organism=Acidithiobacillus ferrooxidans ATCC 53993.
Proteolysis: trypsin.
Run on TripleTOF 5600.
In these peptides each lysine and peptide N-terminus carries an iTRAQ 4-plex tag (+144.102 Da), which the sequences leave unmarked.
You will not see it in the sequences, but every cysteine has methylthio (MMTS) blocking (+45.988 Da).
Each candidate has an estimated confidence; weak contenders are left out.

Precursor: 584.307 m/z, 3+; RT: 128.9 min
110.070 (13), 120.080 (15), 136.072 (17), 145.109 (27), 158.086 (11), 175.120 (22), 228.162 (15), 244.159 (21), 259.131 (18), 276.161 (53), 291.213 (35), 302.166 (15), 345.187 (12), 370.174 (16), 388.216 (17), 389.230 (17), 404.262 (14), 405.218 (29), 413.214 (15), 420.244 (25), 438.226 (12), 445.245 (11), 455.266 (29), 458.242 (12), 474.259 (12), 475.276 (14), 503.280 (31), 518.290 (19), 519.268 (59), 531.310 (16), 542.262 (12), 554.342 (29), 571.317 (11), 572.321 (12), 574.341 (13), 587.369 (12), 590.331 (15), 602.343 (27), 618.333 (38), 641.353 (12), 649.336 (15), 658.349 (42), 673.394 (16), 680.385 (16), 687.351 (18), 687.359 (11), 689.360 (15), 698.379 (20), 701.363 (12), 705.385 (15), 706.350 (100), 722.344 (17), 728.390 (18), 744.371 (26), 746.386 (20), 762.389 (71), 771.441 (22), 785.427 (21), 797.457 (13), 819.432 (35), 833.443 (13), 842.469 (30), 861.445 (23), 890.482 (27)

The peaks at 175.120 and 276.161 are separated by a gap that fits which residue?
The step is 101.041; threonine (T) has residue mass 101.048 and matches it.

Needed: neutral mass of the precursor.
Multiplying (m/z − 1.00728) by 3 gives a neutral mass of 1749.899 Da.

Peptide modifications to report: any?
Yes, the peptide is modified: oxidation on M1.

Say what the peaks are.
175.120 (y1 +R) | 276.161 (y2 +T) | 518.290 (y4 +IE) | 649.336 (y5 +M) | 706.350 (y6 +G) | 819.432 (y7 +L) | 890.482 (y8 +A) | 405.218 (b2 +M[+15.9949]I) | 519.268 (b3 +N) | 618.333 (b4 +V) | 705.385 (b5 +S) | 762.389 (b6 +G) | 861.445 (b7 +V) | 554.342 (b4-CH4SO) | 687.359 (b5-H2O) | 744.371 (b6-H2O) | 797.457 (b7-CH4SO) | 145.109 (cleaved tag)

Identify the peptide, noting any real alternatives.
1) M[+15.9949]INVSGVALGMIETR (99%)

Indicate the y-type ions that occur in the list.
y1, y2, y4, y5, y6, y7 and y8.

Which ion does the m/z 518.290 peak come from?
At m/z 518.290 the ion is y4, which denotes the last 4 residues (IETR), charge 1+.

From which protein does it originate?
CsoS1B (csoS1B, Q9X5Z8), residues 3 to 17; number of other genes with the same peptide: 1.